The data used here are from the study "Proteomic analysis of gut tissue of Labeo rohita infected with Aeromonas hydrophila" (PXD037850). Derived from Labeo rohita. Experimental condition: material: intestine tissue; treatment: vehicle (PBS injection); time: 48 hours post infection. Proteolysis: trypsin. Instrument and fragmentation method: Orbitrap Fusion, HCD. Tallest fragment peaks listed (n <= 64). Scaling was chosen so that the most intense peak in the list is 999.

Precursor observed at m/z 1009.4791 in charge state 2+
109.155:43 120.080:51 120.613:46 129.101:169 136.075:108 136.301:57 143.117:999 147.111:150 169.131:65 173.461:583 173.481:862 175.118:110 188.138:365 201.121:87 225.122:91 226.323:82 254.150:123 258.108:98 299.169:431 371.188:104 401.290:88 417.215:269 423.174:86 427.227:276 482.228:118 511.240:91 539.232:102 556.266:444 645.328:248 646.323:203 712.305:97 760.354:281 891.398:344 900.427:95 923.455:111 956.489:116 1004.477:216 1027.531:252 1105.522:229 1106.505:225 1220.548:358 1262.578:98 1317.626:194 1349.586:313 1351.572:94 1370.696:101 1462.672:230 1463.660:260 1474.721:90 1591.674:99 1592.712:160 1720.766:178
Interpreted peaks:
* 175.118 = y1 +R
* 417.215 = y3 +NQ
* 645.328 = y5 +LD
* 760.354 = y6 +D
* 891.398 = y7 +M
* 1004.477 = y8 +L
* 1105.522 = y9 +T
* 1220.548 = y10 +D
* 1349.586 = y11 +E
* 1462.672 = y12 +L
* 299.169 = b2 +[+57.0215]-LQ
* 427.227 = b3 +Q
* 556.266 = b4 +E
* 143.117 = a1
* 258.108 = int QE
* 371.188 = int QEL
Plausible peptides:
#1 [+57.0215]-LQQELEDTLMDLDNQR (0.70)